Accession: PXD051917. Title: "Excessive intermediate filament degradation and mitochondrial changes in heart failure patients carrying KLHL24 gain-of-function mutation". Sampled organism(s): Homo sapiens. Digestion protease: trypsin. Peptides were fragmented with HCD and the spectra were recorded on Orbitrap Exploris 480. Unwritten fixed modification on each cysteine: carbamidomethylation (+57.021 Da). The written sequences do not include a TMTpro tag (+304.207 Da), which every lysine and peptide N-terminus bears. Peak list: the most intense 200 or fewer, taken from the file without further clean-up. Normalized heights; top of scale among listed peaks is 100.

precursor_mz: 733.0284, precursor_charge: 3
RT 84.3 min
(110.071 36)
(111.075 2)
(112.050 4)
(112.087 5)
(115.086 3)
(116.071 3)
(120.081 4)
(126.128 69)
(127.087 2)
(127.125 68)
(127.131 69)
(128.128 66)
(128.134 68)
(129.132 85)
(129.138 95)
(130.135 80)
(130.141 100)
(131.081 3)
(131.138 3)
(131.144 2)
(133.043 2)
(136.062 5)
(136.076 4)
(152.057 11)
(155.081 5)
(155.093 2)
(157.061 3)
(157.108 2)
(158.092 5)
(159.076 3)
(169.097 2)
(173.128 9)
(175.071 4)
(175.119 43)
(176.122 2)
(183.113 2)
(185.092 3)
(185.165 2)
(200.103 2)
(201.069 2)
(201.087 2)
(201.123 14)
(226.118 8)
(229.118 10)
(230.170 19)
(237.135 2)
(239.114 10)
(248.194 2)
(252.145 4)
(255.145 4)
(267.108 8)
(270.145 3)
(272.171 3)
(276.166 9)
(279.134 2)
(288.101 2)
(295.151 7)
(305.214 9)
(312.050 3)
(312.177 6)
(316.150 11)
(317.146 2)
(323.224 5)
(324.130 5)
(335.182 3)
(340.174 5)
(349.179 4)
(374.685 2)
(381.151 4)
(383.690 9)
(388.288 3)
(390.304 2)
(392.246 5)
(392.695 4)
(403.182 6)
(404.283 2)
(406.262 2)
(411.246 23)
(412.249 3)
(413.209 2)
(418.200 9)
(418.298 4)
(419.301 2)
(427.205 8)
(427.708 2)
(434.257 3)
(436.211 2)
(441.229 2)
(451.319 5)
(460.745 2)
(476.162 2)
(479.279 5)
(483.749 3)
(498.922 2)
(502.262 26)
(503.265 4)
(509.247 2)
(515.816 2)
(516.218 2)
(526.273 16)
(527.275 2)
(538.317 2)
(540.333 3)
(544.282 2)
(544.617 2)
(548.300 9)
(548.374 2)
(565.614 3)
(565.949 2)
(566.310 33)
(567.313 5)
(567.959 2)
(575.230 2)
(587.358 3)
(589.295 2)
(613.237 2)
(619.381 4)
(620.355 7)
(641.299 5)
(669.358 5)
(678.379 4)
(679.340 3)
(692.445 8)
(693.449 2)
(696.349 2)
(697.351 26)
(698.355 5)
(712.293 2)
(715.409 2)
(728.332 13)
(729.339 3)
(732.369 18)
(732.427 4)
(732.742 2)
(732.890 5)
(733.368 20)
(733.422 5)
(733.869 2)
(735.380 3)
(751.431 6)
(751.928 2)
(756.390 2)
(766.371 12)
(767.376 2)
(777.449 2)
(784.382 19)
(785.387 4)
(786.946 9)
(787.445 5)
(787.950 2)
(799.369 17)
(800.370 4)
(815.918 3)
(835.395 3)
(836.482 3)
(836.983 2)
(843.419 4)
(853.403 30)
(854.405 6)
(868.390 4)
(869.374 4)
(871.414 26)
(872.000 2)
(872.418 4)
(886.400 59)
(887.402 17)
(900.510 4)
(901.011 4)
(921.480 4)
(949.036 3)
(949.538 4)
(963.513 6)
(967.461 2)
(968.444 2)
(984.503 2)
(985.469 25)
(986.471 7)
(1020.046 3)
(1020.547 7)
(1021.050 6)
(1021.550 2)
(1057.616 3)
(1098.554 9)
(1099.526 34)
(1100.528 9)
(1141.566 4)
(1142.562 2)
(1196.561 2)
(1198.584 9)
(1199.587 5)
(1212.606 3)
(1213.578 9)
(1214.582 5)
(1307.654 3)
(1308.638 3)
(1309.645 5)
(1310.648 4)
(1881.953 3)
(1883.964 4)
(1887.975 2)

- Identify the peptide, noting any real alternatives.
  SSSMSSIDLVSASDDVHR (99%)

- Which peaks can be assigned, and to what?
  130.141 = tag reporter, 129.138 = tag reporter, 129.132 = tag reporter, 130.135 = tag reporter, 126.128 = tag reporter, 127.131 = tag reporter, 127.125 = tag reporter, 128.134 = tag reporter, 128.128 = tag reporter, 886.400 = y8, 175.119 = y1, 110.071 = imm. H, 1099.526 = b8, 566.310 = b3, 853.403 = b6-H2O, 697.351 = b4, 871.414 = b6, 985.469 = y9, 411.246 = y3, 784.382 = b5, 799.369 = y7, 887.402 = y8 iso1, 526.273 = y4, 201.123 = internal SI, 728.332 = y6, 766.371 = b5-H2O, 316.150 = internal SID, 229.118 = internal ID, 1100.528 = b8 iso1, 305.214 = tag ion, 548.300 = b3-H2O, 1213.578 = y11, 173.128 = internal SI-CO, 1098.554 = y10, 986.471 = y9 iso1, 295.151 = y2-NH3, 403.182 = internal SSID, 312.177 = y2, 854.405 = b6-H2O iso1, 698.355 = b4 iso1, 479.279 = b2, 669.358 = a4, 567.313 = b3 iso1, 641.299 = y5, 1214.582 = y11 iso1, 112.087 = imm. R-NH3, 392.246 = b1, 158.092 = y1-NH3, 1309.645 = y12-NH3, 785.387 = b5 iso1, 800.370 = y7 iso1, 872.418 = b6 iso1, 1310.648 = y12-NH3 iso1, 868.390 = y8-H2O, 869.374 = y8-NH3, 843.419 = a6, 175.071 = internal SS, 131.138 = tag reporter, 729.339 = y6 iso1, 1212.606 = b9, 157.061 = internal SS-H2O, 131.081 = internal SA-CO, 412.249 = y3 iso1, 679.340 = b4-H2O, 159.076 = internal SA, 131.144 = tag reporter, 237.135 = internal VH, 756.390 = a5, 157.108 = y1-H2O, 509.247 = y4-NH3, 176.122 = y1 iso1, 527.275 = y4 iso1, 538.317 = a3, 984.503 = b7, 767.376 = b5-H2O iso1, 1196.561 = y11-NH3, 183.113 = internal SI-H2O, 967.461 = y9-H2O, 968.444 = y9-NH3, 111.075 = imm. H iso1

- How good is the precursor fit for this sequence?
  The calculated m/z is 733.0290, so the error is -0.9 ppm.

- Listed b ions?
  b1, b2, b3, b4, b5, b6, b7, b8 and b9.

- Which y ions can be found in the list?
  y1, y2, y3, y4, y5, y6, y7, y8, y9, y10 and y11.